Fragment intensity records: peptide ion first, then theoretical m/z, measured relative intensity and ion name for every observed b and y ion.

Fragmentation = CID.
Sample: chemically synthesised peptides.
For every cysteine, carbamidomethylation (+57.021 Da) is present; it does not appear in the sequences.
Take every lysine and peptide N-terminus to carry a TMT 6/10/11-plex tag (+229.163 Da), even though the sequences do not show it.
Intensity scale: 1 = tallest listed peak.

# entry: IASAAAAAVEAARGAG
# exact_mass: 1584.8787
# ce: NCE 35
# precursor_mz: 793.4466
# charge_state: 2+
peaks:
1243.639;1.000 (y15), 691.901;0.700 (b13++), 714.435;0.580 (b6), 1172.602;0.580 (y14), 643.398;0.550 (b5), 943.496;0.470 (y11),
1014.533;0.460 (y12), 502.273;0.450 (y6), 856.509;0.440 (b8), 1085.570;0.440 (y13), 755.931;0.410 (b15++), 872.458;0.400 (y10),
343.254;0.380 (b1), 572.361;0.320 (b4), 414.291;0.300 (b2), 501.323;0.290 (b3), 1084.620;0.290 (b10), 955.577;0.280 (b9),
785.472;0.200 (b7), 801.421;0.200 (y9), 631.316;0.150 (y7), 730.384;0.150 (y8), 720.412;0.140 (b14++), 1155.657;0.100 (b11),
1226.694;0.070 (b12), 431.236;0.030 (y5), 543.289;0.030 (y13++), 360.199;0.020 (y4)